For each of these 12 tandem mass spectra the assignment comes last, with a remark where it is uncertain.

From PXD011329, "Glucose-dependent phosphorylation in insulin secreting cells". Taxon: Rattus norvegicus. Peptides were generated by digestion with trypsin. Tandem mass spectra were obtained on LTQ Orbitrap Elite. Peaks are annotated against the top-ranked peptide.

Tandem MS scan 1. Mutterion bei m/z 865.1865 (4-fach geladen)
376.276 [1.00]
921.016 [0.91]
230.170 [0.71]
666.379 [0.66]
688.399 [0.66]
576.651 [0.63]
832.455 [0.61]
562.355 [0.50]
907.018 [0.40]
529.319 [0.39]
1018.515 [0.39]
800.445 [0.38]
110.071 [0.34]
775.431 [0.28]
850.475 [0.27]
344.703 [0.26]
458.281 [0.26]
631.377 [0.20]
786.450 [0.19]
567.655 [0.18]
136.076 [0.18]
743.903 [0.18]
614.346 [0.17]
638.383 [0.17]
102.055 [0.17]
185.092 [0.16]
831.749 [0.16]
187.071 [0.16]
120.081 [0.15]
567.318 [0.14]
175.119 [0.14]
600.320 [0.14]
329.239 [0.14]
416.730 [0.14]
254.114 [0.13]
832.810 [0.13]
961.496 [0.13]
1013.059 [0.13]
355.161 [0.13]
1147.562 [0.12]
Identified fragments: y1+ (376.28), y2+ (562.36), b1+ (329.24), b2+ (458.28), b3+ (529.32), b4+ (666.38), b11++ (743.90), b12++ (800.45), b13+++ (576.65), b14++ (921.02), b14+++ (614.35), b16++ (1013.06), y3-H3PO4+ (631.38), y4-H3PO4+ (688.40), y4-H3PO4++ (344.70), y5-H3PO4+ (775.43), y6-H3PO4+ (832.46), y6-H3PO4++ (416.73), y7-H3PO4+ (961.50), y8-H3PO4+ (1018.52), y9-H3PO4+ (1147.56), a4+ (638.38), int PS (185.09), int EG (187.07), immonium E (102.06), immonium H (110.07), tag ion (230.17)
Best match: [TMT6plex]-VEAHPENNRPIIQIPSSTEGEGSGS[Phospho]WK[TMT6plex]
Match probability: 98%
Taxon: Rattus norvegicus
Stretches of unproven order: P5-I11, P15-S16, S17-S25

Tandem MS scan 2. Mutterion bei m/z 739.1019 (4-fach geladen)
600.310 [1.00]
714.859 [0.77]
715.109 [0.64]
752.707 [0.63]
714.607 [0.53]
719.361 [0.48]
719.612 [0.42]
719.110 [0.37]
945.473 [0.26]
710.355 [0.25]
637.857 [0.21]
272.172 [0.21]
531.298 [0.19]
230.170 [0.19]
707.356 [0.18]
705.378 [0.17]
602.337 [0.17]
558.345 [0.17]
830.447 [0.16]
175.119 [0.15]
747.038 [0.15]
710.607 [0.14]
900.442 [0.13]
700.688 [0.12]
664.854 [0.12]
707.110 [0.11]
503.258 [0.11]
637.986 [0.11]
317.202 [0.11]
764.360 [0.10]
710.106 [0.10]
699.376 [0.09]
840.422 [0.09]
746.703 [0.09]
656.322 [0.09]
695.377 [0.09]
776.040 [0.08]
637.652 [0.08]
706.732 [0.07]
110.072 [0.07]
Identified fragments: y1+ (175.12), y5+ (503.26), y6+ (600.31), b1+ (317.20), b3+ (531.30), b4+ (602.34), b6+ (830.45), b7+ (945.47), b10++ (664.85), b18+++ (700.69), y16-H3PO4++ (764.36), p-H3PO4++++ (714.61), tag ion (230.17), p-H3PO4++++ M+1 (714.86), p-H3PO4++++ M+2 (715.11)
Best match: [TMT6plex]-SVDALDDINRPGSTESGRSS[Phospho]PPSSGR
Match probability: 50%
Next best: [TMT6plex]-SVDALDDINRPGSTESGRS[Phospho]SPPSSGR [15%]; [TMT6plex]-SVDALDDINRPGSTES[Phospho]GRSSPPSSGR [10%]; [TMT6plex]-SVDALDDINRPGS[Phospho]TESGRSSPPSSGR [10%]
Taxon: Rattus norvegicus

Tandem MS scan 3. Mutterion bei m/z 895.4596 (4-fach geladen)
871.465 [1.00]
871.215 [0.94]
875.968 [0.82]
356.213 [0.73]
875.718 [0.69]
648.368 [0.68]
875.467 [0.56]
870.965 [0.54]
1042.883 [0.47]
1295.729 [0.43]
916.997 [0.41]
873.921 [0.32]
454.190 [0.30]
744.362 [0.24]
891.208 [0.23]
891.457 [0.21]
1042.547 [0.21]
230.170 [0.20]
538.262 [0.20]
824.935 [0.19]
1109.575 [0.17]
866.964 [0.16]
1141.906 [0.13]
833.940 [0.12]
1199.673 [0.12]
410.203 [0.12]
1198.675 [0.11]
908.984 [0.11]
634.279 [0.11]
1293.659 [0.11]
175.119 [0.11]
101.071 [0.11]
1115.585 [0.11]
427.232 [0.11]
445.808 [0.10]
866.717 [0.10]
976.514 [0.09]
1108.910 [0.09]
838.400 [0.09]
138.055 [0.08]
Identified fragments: y1+ (175.12), y6+ (744.36), y8+ (1198.68), y9+ (1295.73), y9++ (648.37), y14++ (917.00), y26+++ (976.51), y28+++ (1042.55), b2+ (454.19), b15++ (838.40), b16++ (873.92), b2-H3PO4+ (356.21), b4-H2O+ (634.28), b16-H3PO4++ (824.94), p-H3PO4++++ (870.97), p-NH3++++ (891.21), int PPSQ (410.20), int PPSQQ (538.26), immonium Q (101.07), tag ion (230.17), p-H3PO4++++ M+1 (871.22), p-H3PO4++++ M+2 (871.47), p-NH3++++ M+1 (891.46), y28+++ M+1 (1042.88), y8+ M+1 (1199.67)
Best match: [TMT6plex]-GS[Phospho]PTPSGTRPTAGQAAPPSQQPPK[TMT6plex]PQEQSR
Match probability: 90%
Taxon: Rattus norvegicus
Stretches of unproven order: G1-S2, P3-T4, P5-A15, P17-Q21, P23-K24, P25-S29

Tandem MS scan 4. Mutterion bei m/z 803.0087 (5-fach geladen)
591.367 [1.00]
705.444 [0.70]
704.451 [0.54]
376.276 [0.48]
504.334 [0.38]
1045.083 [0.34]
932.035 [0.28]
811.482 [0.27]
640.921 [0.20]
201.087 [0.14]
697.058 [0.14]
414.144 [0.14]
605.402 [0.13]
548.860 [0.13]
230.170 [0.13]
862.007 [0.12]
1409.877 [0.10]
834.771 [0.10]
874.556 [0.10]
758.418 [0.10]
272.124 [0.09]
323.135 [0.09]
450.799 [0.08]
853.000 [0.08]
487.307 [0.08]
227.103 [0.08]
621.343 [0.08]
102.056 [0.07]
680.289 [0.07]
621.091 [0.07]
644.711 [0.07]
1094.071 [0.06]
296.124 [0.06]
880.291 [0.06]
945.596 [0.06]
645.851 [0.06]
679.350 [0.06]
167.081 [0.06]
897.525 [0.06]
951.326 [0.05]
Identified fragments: y1+ (376.28), y2+ (504.33), y3+ (591.37), y4+ (704.45), y6+ (874.56), y7+ (945.60), b4++ (450.80), b6++ (548.86), b7++ (605.40), b8++ (640.92), b9+ (1409.88), b9++ (705.44), b11++ (811.48), b12++ (862.01), b13++ (897.53), b16++ (1094.07), y2-NH3+ (487.31), b12-H2O++ (853.00), b14-H3PO4++ (932.04), b16-H3PO4++ (1045.08), int AE (201.09), int EP (227.10), int AAE (272.12), immonium E (102.06), tag ion (230.17)
Best match: [TMT6plex]-ALEK[TMT6plex]PVLAEPDTAS[Phospho]PEPSC[Carbamidomethyl]S[Phospho]PAAEAAVLSQK[TMT6plex]
Match probability: 85%
Next best: [TMT6plex]-ALEK[TMT6plex]PVLAEPDTAS[Phospho]PEPS[Phospho]C[Carbamidomethyl]SPAAEAAVLSQK[TMT6plex] [15%]
Stretches of unproven order: A1-K4, P5-V6, P10-D11, S14-E16, P17-E24, A26-V27

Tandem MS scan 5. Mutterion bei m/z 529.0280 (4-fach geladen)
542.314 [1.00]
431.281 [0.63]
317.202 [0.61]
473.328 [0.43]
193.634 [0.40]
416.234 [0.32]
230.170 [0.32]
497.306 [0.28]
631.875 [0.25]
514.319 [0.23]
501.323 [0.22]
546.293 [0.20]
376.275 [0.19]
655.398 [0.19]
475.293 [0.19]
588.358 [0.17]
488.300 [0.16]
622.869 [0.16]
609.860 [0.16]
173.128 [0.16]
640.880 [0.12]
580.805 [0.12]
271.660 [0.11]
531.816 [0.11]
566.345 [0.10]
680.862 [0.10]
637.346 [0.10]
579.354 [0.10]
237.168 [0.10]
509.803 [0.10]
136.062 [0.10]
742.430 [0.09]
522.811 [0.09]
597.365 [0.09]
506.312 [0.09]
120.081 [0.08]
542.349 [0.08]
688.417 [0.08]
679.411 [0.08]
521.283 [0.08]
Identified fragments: y1+ (376.28), y2+ (473.33), y2++ (237.17), y7++ (546.29), b1+ (317.20), b3+ (542.31), b4+ (655.40), b5+ (742.43), y3-H3PO4+ (542.35), y7-H3PO4++ (497.31), y8-H3PO4++ (580.81), y9-H3PO4++ (637.35), y10-H3PO4++ (680.86), a3+ (514.32), tag ion (230.17)
Best match: [TMT6plex]-SPQLSLS[Phospho]PRPTS[Phospho]PK[TMT6plex]
Match probability: 95%
Taxon: Rattus norvegicus
Stretches of unproven order: P2-Q3, L6-S7, P8-S12

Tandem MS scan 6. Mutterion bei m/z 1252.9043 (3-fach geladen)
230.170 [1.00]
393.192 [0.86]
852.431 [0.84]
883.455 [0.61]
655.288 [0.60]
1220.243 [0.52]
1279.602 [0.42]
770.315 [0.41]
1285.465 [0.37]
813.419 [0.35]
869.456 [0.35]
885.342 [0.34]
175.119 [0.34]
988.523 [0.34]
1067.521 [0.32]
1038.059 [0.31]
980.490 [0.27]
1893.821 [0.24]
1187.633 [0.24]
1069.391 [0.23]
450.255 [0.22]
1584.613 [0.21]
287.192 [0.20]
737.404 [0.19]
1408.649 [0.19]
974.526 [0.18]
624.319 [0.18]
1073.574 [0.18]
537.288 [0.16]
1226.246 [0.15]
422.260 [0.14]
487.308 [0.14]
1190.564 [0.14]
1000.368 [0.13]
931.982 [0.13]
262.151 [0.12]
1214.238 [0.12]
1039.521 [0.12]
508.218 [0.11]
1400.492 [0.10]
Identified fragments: y1+ (175.12), y2+ (262.15), y3+ (393.19), y4+ (508.22), y5+ (655.29), y6+ (770.32), y7+ (885.34), y8+ (1000.37), b1+ (287.19), b2+ (450.26), b3+ (537.29), b4+ (624.32), b5+ (737.40), b6+ (852.43), b7+ (980.49), b8+ (1067.52), b10+ (1279.60), b11+ (1408.65), b12++ (883.46), b13++ (931.98), b14++ (988.52), b15++ (1038.06), b16++ (1073.57), b18++ (1187.63), y9-H3PO4+ (1069.39), y11-H3PO4+ (1285.47), y12-H3PO4+ (1400.49), y14-H3PO4+ (1584.61), y17-H3PO4+ (1893.82), y19-H3PO4++ (1190.56), a2+ (422.26), a8+ (1039.52), p-H3PO4+++ (1220.24), int EK[TMT6plex] (487.31), tag ion (230.17)
Best match: [TMT6plex]-GYSSLDQSPDEK[TMT6plex]PLVALDTDS[Phospho]DDDFDMSR
Match probability: 99%
Taxon: Rattus norvegicus
Stretches of unproven order: P9-D10, L17-D18, T19-S21

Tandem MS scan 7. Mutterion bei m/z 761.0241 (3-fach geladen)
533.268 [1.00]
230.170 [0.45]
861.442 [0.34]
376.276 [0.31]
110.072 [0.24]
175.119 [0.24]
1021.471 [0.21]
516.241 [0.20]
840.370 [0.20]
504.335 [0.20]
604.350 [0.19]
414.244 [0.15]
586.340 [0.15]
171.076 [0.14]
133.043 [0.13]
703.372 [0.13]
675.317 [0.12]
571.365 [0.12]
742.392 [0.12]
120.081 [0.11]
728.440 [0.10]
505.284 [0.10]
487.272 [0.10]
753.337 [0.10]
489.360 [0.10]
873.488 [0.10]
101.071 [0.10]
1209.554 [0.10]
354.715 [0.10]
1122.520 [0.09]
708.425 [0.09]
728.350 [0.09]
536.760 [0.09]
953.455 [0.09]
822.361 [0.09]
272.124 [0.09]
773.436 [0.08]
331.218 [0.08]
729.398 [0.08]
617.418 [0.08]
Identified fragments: y1+ (175.12), y5+ (533.27), y7+ (703.37), y9+ (861.44), y10+ (1021.47), y11+ (1122.52), y12+ (1209.55), b1+ (331.22), b3+ (505.28), b4+ (604.35), y5-NH3+ (516.24), b3-H2O+ (487.27), b4-H2O+ (586.34), b5-H2O+ (753.34), b6-H2O+ (840.37), b7-H3PO4+ (873.49), b7-H2O+ (953.46), int PSS (272.12), immonium C(cam) (133.04), tag ion (230.17)
Best match: [TMT6plex]-TSSVS[Phospho]SLTSTC[Carbamidomethyl]TGGIPSSSR
Match probability: 80%
Next best: [TMT6plex]-TSSVSS[Phospho]LTSTC[Carbamidomethyl]TGGIPSSSR [10%]
Taxon: Rattus norvegicus

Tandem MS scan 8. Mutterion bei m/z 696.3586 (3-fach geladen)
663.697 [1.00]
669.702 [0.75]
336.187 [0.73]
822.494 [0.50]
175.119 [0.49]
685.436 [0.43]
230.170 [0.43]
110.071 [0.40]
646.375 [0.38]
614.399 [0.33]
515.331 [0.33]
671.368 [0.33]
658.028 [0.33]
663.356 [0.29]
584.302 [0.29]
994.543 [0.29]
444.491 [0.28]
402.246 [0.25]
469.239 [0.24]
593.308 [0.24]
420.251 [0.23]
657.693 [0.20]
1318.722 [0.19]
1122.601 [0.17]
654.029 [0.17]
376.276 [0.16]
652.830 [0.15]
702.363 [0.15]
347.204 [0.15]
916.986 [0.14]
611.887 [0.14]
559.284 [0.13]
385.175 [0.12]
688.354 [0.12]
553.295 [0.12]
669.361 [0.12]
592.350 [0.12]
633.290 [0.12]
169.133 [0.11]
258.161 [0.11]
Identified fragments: y1+ (175.12), y4+ (402.25), y5+ (515.33), y6+ (614.40), y7+ (685.44), y8+ (822.49), y10+ (994.54), y11+ (1122.60), y13+ (1318.72), b2++ (258.16), b4++ (385.18), b9++ (633.29), y11-NH3++ (553.30), b4-H3PO4+ (671.37), b4-H3PO4++ (336.19), b9-H3PO4++ (584.30), b10-H3PO4++ (652.83), b11-H3PO4++ (688.35), p-H3PO4+++ (663.70), immonium H (110.07), tag ion (230.17)
Best match: [TMT6plex]-ERSS[Phospho]PVQGDHAVLGAVR
Match probability: 95%
Next best: [TMT6plex]-ERS[Phospho]SPVQGDHAVLGAVR [5%]
Taxon: Rattus norvegicus
Stretches of unproven order: E1-R2, S3-S4, P5-V6, G8-D9, G14-V16

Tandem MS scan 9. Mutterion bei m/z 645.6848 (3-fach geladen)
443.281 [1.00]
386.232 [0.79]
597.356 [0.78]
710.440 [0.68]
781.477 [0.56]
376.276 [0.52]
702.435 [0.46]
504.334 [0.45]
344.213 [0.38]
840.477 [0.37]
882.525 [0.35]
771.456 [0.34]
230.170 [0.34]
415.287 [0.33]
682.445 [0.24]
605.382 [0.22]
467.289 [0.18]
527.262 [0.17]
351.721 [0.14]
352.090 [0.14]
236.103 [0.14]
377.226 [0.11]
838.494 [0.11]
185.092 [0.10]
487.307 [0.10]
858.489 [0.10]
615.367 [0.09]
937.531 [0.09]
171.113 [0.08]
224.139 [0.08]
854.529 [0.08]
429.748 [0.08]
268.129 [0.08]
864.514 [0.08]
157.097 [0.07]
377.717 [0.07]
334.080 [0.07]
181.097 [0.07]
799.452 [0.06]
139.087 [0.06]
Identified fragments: y1+ (376.28), y2+ (504.33), y3+ (605.38), y4+ (702.44), y4++ (351.72), y7++ (527.26), b1+ (344.21), b2+ (443.28), b4+ (597.36), b5+ (710.44), b6+ (781.48), b7+ (882.53), y2-NH3+ (487.31), y5-H3PO4+ (771.46), y5-H3PO4++ (386.23), y6-H3PO4+ (858.49), y6-H3PO4++ (429.75), b7-H2O+ (864.51), a2+ (415.29), a5+ (682.45), a7+ (854.53), int PS-CO (157.10), int GL (171.11), int PS (185.09), int PSS[Phospho]-H2O (334.08), int PSS[Phospho] (352.09), tag ion (230.17)
Best match: [TMT6plex]-NVPGLATPSS[Phospho]PTQK[TMT6plex]
Match probability: 95%
Taxon: Rattus norvegicus
Stretches of unproven order: P3-G4, P8-S10

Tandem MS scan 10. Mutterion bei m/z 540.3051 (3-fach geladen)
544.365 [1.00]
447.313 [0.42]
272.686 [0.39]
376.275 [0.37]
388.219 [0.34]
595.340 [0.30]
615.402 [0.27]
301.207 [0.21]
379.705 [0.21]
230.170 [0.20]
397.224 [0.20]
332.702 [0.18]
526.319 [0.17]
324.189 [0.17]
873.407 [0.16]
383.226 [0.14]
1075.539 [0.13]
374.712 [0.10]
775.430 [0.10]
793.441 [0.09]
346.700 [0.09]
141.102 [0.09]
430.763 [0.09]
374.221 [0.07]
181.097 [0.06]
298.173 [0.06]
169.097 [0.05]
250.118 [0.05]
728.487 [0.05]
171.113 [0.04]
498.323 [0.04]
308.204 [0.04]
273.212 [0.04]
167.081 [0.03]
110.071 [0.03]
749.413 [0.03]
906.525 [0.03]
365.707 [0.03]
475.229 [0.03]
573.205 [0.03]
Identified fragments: y1+ (376.28), y2+ (447.31), y3+ (544.37), y3++ (272.69), y4+ (615.40), y4++ (308.20), y5+ (728.49), b1+ (301.21), b3+ (526.32), b8+ (1075.54), b4-H3PO4+ (595.34), b6-H3PO4+ (793.44), b6-H2O+ (873.41), b7-H3PO4+ (906.53), a1+ (273.21), a3+ (498.32), int AP-CO (141.10), int AP (169.10), int PTLA (383.23), tag ion (230.17)
Best match: [TMT6plex]-APQS[Phospho]PTLAPAK[TMT6plex]
Match probability: 99%
Taxon: Rattus norvegicus
Stretches of unproven order: P2-Q3, S4-T6

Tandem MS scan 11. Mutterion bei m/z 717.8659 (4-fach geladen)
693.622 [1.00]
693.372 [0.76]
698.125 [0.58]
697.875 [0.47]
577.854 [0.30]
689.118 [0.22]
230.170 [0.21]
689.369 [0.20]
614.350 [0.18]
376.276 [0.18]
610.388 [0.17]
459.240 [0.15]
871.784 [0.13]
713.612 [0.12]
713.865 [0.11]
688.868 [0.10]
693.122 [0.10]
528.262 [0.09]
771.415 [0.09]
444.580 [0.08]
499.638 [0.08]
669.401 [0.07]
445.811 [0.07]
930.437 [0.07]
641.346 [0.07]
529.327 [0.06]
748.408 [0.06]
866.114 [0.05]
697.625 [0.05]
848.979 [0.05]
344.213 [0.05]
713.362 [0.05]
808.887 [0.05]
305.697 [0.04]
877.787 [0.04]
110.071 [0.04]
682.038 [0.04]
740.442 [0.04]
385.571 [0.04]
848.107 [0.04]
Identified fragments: y1+ (376.28), y3+ (610.39), y3++ (305.70), y7++ (529.33), y8++ (577.85), y8+++ (385.57), y11+++ (499.64), y14+++ (614.35), y18+++ (748.41), b1+ (344.21), b2+ (459.24), y11-NH3++ (740.44), b3-H3PO4+ (528.26), b4-H3PO4+ (641.35), b7-H3PO4+ (930.44), b13-H3PO4++ (808.89), p-H3PO4++++ (693.37), p-H2O++++ (713.36), p-NH3++++ (713.61), immonium H (110.07), tag ion (230.17), p-H3PO4++++ M+1 (693.62), p-NH3++++ M+1 (713.87)
Best match: [TMT6plex]-NDS[Phospho]LSSDQSESVRPPPPRPHK[TMT6plex]
Match probability: 80%
Next best: [TMT6plex]-NDSLSS[Phospho]DQSESVRPPPPRPHK[TMT6plex] [5%]; [TMT6plex]-NDSLS[Phospho]SDQSESVRPPPPRPHK[TMT6plex] [5%]
Taxon: Rattus norvegicus

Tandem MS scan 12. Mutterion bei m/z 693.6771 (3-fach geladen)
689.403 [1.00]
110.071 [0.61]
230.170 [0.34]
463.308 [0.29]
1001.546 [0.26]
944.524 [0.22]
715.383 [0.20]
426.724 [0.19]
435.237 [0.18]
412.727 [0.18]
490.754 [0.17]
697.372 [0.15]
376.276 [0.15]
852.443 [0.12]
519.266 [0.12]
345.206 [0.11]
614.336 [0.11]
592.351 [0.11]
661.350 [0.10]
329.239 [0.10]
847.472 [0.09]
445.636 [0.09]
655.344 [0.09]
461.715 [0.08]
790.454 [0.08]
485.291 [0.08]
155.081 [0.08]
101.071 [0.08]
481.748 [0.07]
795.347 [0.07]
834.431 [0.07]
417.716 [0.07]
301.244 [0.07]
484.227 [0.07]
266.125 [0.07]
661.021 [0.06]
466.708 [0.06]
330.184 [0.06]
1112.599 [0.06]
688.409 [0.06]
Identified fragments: y1+ (376.28), y2+ (463.31), y3+ (592.35), y4+ (689.40), y4++ (345.21), y5+ (790.45), y6+ (847.47), y7+ (944.52), y8+ (1001.55), b1+ (329.24), b3-H3PO4+ (485.29), b4-H3PO4+ (614.34), b5-H3PO4+ (715.38), b5-H2O+ (795.35), b6-H3PO4+ (852.44), b6-H3PO4++ (426.72), b6-H2O++ (466.71), b7-H3PO4++ (490.75), b8-H3PO4++ (519.27), a1+ (301.24), p-H3PO4+++ (661.02), int GP (155.08), int HQ (266.13), immonium Q (101.07), immonium H (110.07), tag ion (230.17), p-H3PO4+++ M+1 (661.35)
Best match: [TMT6plex]-VSS[Phospho]ETHQGPGTPESK[TMT6plex]
Match probability: 55%
Next best: [TMT6plex]-VS[Phospho]SETHQGPGTPESK[TMT6plex] [40%]
Taxon: Rattus norvegicus